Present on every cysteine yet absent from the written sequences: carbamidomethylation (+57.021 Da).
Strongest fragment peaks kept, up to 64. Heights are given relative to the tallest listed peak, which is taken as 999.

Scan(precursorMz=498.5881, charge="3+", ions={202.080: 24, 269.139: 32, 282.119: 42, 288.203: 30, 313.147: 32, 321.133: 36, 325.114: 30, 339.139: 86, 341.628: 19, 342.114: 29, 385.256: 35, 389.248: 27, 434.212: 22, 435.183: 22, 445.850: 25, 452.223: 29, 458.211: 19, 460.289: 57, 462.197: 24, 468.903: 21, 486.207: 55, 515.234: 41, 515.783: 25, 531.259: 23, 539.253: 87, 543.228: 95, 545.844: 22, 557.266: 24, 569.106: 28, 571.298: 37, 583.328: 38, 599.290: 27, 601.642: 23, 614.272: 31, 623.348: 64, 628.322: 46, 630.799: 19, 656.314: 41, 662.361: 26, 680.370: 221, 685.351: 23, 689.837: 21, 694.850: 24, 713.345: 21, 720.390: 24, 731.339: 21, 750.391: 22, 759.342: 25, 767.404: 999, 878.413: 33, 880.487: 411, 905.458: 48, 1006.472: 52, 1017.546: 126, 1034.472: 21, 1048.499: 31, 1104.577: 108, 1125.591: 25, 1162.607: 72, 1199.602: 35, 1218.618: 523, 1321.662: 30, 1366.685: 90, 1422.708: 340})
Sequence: AGFGGSHISGYATLR (high)
Share of listed intensity explained: 67%
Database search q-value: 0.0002
Source protein: Ras association (RalGDS/AF-6) and pleckstrin homology domains 1 (Raph1, F2Z3U3)
Residues: 1232-1246
Stretches of unproven order: G2-F3, L14-R15
Peak assignments:
767.404,y7
1218.618,y12
880.487,y8
1422.708,y14
680.370,y6
1017.546,y9
1104.577,y10
339.139,internal GGSH
623.348,y5
460.289,y4
1006.472,a11
282.119,internal GSH
614.272,b7
288.203,y2
389.248,y3
662.361,y6-18
202.080,internal GGS
1034.472,b11

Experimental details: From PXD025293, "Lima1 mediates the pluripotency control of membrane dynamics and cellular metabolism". Species of origin: Mus musculus. Recorded for this sample: treatment: proximity-dependent biotinylation of Lima1 interactors; extract: anti-biotin antibody enrichment of biotinylated peptides. Proteins were subjected to digestion with trypsin. Spectra were acquired on timsTOF Pro. Fragments with a clear isotope pattern were recalculated as singly charged ions.